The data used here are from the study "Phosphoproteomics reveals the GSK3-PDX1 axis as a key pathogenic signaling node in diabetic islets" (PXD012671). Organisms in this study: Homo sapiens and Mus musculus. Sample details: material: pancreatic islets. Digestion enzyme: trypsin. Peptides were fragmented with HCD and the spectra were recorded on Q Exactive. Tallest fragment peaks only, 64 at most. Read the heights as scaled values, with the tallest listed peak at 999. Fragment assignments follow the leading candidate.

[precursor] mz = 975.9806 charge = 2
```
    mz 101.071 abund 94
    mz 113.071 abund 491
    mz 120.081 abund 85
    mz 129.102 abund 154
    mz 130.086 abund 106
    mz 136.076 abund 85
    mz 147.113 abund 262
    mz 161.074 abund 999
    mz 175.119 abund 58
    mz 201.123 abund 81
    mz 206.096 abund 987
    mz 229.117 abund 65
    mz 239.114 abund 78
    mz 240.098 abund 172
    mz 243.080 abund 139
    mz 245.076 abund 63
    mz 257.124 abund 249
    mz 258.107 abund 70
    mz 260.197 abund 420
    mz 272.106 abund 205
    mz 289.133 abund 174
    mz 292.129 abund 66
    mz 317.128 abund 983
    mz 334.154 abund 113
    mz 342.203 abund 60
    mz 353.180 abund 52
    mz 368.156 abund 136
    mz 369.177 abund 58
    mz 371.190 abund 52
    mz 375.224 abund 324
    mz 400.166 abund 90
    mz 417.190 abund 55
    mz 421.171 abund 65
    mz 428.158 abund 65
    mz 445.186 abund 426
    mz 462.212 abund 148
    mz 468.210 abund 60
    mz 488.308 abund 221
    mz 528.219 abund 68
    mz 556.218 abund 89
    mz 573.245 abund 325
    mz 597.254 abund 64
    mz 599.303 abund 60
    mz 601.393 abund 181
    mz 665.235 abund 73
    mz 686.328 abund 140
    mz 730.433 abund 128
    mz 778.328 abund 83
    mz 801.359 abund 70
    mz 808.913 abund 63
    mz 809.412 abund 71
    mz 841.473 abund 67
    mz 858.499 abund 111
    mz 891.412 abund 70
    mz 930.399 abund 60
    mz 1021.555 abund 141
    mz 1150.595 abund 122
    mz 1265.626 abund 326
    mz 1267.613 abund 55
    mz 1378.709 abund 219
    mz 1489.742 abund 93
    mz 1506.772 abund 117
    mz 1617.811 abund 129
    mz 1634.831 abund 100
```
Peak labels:
161.074  a1
317.128  b2
445.186  b3
260.197  y2
1265.626  y10
573.245  b4
375.224  y3
147.113  y1
257.124  int QQ
488.308  y4
1378.709  y11
601.393  y5
289.133  a2
240.098  int QE-H2O
129.102  y1-H2O
1021.555  y8
686.328  b5
1617.811  y13-NH3
730.433  y6
1150.595  y9
1506.772  y12
858.499  y7
130.086  y1-NH3
1634.831  y13
101.071  immonium Q
1489.742  y12-NH3
556.218  b4-NH3
136.076  immonium Y
201.123  int LD-CO
809.412  y13-NH3++
258.107  int QE
801.359  b6
841.473  y7-NH3
292.129  int YQ
421.171  int EYQ
229.117  int LD
428.158  b3-NH3
245.076  int DE
808.913  y13-H2O++
930.399  b7
342.203  int LLD
417.190  a3
371.190  int QEL
353.180  int QEL-H2O
Proposed peptides:
1) (+57.02)-MQQQLDEYQELLDIK - 70%
Precursor neutral mass: 1949.947 Da